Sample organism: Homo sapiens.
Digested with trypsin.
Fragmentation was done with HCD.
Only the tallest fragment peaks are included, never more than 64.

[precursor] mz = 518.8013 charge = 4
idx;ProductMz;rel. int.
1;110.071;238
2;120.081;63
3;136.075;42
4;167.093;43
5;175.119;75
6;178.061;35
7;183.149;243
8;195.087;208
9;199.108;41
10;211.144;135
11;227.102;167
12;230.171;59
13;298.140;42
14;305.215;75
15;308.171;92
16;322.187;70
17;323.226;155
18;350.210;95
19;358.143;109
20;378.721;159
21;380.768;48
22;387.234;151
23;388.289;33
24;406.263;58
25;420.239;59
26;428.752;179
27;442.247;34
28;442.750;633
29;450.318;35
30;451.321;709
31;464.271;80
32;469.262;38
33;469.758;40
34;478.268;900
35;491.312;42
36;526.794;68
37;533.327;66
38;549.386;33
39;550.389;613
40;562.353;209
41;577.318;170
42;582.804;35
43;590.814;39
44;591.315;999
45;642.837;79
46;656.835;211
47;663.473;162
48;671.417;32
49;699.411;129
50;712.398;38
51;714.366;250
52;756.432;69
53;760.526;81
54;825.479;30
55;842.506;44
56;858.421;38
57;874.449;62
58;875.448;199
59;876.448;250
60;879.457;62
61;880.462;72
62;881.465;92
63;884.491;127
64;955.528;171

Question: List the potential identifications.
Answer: [TMTpro]-SVAHGQAPEMPLVK[TMTpro] - 99%

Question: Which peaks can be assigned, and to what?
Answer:
591.315 → b9++
478.268 → b7++
451.321 → y1
442.750 → b6++
550.389 → y2
183.149 → int PL-CO
110.071 → immonium H
656.835 → b10++
562.353 → b3
195.087 → int HG
955.528 → b7
227.102 → int PE
663.473 → y3
378.721 → b5++
211.144 → int PL
699.411 → b4
884.491 → b6
358.143 → int PEM
350.210 → b4++
308.171 → int VAH
760.526 → y4
305.215 → tag ion
756.432 → b5
526.794 → b8++
380.768 → y4++
167.093 → int HG-CO
298.140 → int APE
491.312 → b2
199.108 → int PE-CO
469.758 → b7-NH3++
469.262 → b7-H2O++
582.804 → b9-NH3++
671.417 → a4

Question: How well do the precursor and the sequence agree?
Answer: Expected m/z 518.8009; deviation +0.8 ppm.

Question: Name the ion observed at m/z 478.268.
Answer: Ion: b7++. m/z: 478.268. Corresponds to the first 7 residues (SVAHGQA), charge 2+.

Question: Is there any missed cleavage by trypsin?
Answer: There are none.